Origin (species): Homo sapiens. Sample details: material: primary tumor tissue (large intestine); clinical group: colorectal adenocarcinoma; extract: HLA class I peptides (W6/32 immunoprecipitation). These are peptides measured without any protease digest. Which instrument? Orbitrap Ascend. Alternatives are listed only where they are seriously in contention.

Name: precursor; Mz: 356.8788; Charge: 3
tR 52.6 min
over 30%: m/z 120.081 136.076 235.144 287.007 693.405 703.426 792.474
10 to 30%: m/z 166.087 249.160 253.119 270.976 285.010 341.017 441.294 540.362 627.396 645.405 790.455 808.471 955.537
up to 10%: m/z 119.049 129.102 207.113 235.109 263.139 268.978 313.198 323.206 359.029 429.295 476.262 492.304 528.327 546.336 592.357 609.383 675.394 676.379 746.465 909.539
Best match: IYVGRVKSF - 0.99
Elemental formula: C51H81N13O12
Calculated monoisotopic mass: 1067.6128 Da
Error: +1.7 ppm
Intensity explained: 66%
Backbone bonds with an ion: 5 of 8
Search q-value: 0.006
From protein: Retinoblastoma-like protein 1 (RBL1, P28749)
Location: 937-945
Precursor neutral mass: 1067.615 Da
Fragment matches: F immonium = 120.081, Y immonium = 136.076, y1 = 166.087, y2-H2O = 235.109, int(YV-CO) = 235.144, a2 = 249.160, y2 = 253.119, int(YV) = 263.139, int(VGR) = 313.198, int(GRVK) = 441.294, int(YVGR) = 476.262, y6-H2O = 675.394, y6-NH3 = 676.379, y6 = 693.405, y7 = 792.474, y8 = 955.537